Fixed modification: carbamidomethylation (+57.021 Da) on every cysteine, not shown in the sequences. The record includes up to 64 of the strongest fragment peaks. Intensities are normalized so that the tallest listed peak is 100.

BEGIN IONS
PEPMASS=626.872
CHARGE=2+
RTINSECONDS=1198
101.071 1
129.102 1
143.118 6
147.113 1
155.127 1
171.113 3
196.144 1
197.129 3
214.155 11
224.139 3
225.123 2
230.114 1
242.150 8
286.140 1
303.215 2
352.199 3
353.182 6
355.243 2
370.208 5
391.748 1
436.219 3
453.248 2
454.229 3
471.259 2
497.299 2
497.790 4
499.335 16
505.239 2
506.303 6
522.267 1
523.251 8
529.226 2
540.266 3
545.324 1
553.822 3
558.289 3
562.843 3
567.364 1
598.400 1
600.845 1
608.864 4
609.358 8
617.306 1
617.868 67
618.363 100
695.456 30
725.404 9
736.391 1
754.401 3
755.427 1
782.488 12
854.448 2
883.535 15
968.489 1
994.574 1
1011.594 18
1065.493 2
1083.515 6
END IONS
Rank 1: QIQTSPVPVRK (99%)
Formula: C55H97N17O16; Theoretical neutral mass: 1251.7299 Da; Share of listed intensity explained: 82%; Precursor neutral mass: 1251.729 Da; Residues whose order the peaks leave open: P8-V9
Identified fragments: 101.071 = a1; 129.102 = y1-H2O; 147.113 = y1; 197.129 = internal-PV; 214.155 = a2; 224.139 = b2-H2O; 225.123 = b2-NH3; 230.114 = internal-QT; 242.150 = b2; 286.140 = internal-TSP; 303.215 = y2; 352.199 = b3-H2O; 353.182 = b3-NH3; 370.208 = b3; 391.748 = y7(2+); 453.248 = b4-H2O; 454.229 = b4-NH3; 471.259 = b4; 497.299 = y9-H2O(2+); 497.790 = y9-NH3(2+); 499.335 = y4; 506.303 = y9(2+); 553.822 = b10(2+); 558.289 = b5; 562.843 = y10(2+); 598.400 = y5; 617.868 = precursor-H2O(2+); 618.363 = precursor-NH3(2+); 695.456 = y6; 736.391 = b7-H2O; 782.488 = y7; 883.535 = y8; 994.574 = y9-NH3; 1011.594 = y9

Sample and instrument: Sample conditions: run type: standard. The data were collected using HCD fragmentation. The sample consists of synthetic peptides.